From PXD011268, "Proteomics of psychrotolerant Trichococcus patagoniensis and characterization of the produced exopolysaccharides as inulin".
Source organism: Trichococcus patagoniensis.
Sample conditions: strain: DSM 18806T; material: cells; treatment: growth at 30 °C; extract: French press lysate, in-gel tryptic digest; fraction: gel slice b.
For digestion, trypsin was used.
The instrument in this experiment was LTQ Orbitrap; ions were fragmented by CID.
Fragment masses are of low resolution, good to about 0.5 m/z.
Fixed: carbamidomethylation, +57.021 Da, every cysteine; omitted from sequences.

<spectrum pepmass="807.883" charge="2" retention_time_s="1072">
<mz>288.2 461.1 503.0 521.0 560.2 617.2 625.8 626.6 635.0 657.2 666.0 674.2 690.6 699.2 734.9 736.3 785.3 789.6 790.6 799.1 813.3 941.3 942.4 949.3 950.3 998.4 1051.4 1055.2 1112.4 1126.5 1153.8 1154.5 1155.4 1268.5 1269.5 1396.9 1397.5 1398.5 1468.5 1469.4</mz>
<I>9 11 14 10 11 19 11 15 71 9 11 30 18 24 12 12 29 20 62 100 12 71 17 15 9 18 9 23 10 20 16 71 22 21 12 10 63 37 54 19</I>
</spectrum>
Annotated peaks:
m/z 461.1: y4
m/z 503.0: b5
m/z 560.2: y5
m/z 617.2: y6
m/z 625.8: y11-H2O^2 or b12-H2O^2
m/z 635.0: y11^2 or b12^2
m/z 657.2: y7-NH3
m/z 674.2: y7
m/z 699.2: b13^2
m/z 734.9: b14^2
m/z 785.3: y8-NH3 or a7
m/z 799.1: prec-H2O^2
m/z 813.3: b7
m/z 941.3: b8
m/z 942.4: b8 M+1
m/z 949.3: y9
m/z 950.3: y9 M+1
m/z 998.4: b9
m/z 1055.2: b10
m/z 1112.4: y10
m/z 1154.5: b11
m/z 1155.4: b11 M+1
m/z 1268.5: b12 or y11
m/z 1397.5: b13
m/z 1398.5: b13 M+1
m/z 1468.5: b14
m/z 1469.4: b14 M+1
Peptide matches:
* GSSDRYFQGGVNEAK (very strong)
PTMs: none
Elemental formula: C68H103N21O25
Calculated mass: 1613.7434 Da
Matched intensity: 78%
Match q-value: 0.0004